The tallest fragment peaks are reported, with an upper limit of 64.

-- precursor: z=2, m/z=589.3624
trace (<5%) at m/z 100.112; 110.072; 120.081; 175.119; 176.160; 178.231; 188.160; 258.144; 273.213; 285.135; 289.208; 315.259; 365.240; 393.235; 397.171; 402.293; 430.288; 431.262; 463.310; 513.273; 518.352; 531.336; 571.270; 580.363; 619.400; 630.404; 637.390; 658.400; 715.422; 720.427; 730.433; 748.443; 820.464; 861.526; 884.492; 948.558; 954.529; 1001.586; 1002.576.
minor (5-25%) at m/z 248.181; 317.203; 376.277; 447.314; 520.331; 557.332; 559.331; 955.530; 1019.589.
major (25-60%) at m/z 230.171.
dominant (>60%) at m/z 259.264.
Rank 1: (+229.16)-SIEVGSK(+229.16) [near certain]
Modified residues: a TMT 6/10/11-plex tag on the N-terminus and a TMT 6/10/11-plex tag on K7
Calculated monoisotopic mass: 1176.7120 Da
Precursor mass error: -1.5 ppm
Share of listed intensity explained: 32%
Cleavages seen: 6 of 6
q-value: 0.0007
Protein match: Uncharacterized protein YabR (yabR, P37560)
Residues: 2-8
Observed mass: 1176.710 Da
What each peak is:
whole tag	230.171
a1	289.208
b1	317.203
y1	376.277
a2	402.293
b2	430.288
y6^2	431.262
y2	463.310
y3	520.331
a3	531.336
b3	559.331
p-H2O^2	580.363
y4	619.400
a4	630.404
b4	658.400
b5	715.422
y5-H2O	730.433
y5	748.443
y6	861.526

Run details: Species of origin: Bacillus subtilis PY79. Recorded for this sample: strain: PY79; material: mature spores; extract: high pH reversed-phase peptide fraction; fraction: 5. Digest: trypsin. MS/MS acquired on Orbitrap Fusion.